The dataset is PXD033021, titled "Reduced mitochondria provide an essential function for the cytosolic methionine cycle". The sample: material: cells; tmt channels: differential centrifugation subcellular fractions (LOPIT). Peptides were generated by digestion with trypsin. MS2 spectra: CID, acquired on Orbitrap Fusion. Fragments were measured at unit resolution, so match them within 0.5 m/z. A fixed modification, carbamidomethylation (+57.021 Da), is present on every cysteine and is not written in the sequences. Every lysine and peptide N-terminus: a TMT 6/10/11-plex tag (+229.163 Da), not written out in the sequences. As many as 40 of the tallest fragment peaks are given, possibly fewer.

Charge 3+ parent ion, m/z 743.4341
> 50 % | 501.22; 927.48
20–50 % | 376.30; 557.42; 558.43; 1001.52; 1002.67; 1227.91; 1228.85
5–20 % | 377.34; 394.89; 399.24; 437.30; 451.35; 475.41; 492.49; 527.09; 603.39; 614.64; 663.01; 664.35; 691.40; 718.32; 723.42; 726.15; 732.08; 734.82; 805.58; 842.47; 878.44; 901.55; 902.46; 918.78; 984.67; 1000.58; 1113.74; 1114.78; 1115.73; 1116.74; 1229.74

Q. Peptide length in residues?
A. A total of 15 residues.

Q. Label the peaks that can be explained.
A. 376.30 (y1); 377.34 (y1 isotope); 394.89 (b5^2+); 451.35 (b6^2+); 475.41 (y2); 501.22 (b7^2+ or y6^2+); 557.42 (b8^2+); 603.39 (y3); 614.64 (b9^2+); 663.01 (b10^2+); 664.35 (y9^2+); 691.40 (b4); 718.32 (y4); 901.55 (b6); 902.46 (b6 isotope); 927.48 (b14^2+); 984.67 (y6-17); 1000.58 (b7); 1001.52 (y6); 1002.67 (y6 isotope); 1113.74 (b8); 1228.85 (y8); 1229.74 (y8 isotope)

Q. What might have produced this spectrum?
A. LYQGPIVLNPWDQVK (prob. 99%)